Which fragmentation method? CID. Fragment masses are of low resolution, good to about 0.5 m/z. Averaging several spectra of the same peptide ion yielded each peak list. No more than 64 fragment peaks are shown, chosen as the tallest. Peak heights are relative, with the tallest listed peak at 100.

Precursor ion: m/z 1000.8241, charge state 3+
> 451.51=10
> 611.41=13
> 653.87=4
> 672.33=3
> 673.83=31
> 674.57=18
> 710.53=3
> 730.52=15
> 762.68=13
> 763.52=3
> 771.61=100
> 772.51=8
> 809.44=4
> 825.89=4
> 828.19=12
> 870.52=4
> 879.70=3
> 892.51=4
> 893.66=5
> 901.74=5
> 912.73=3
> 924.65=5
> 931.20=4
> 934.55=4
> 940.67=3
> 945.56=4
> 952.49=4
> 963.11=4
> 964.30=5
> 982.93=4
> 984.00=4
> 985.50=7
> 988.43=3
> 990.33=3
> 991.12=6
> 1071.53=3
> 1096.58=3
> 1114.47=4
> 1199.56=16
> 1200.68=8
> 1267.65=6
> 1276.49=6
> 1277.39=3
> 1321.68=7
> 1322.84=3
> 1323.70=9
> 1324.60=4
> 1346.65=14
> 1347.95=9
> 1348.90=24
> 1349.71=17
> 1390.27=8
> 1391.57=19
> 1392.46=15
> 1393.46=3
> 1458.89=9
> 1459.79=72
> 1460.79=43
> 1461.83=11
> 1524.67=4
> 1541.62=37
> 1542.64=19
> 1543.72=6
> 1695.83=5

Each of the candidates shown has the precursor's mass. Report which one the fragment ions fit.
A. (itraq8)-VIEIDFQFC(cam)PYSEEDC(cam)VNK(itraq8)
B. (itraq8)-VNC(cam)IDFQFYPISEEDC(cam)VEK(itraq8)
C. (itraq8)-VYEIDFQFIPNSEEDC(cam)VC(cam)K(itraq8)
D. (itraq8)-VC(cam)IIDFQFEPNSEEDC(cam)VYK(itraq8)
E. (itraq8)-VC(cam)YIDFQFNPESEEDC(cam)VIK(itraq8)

Selected: C, (itraq8)-VYEIDFQFIPNSEEDC(cam)VC(cam)K(itraq8). Matched b and y ions by option: 3 for A, 1 for B, 17 for C, 3 for D and 1 for E.

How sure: very high, 99%
Annotation: 451.51 [y1]; 611.41 [y2]; 673.83 [b8++]; 710.53 [y3]; 730.52 [b9++]; 762.68 [y10-H2O++ or y10-NH3++]; 771.61 [y10++]; 809.44 [b4]; 828.19 [y11++]; 879.70 [b12++]; 901.74 [y12++]; 924.65 [b5]; 985.50 [y5]; 1071.53 [b6]; 1114.47 [y6]; 1199.56 [b7]; 1200.68 [b7 13C]; 1346.65 [b8]; 1459.79 [b9]; 1460.79 [b9 13C]; 1524.67 [y10-NH3]; 1541.62 [y10]; 1542.64 [y10 13C]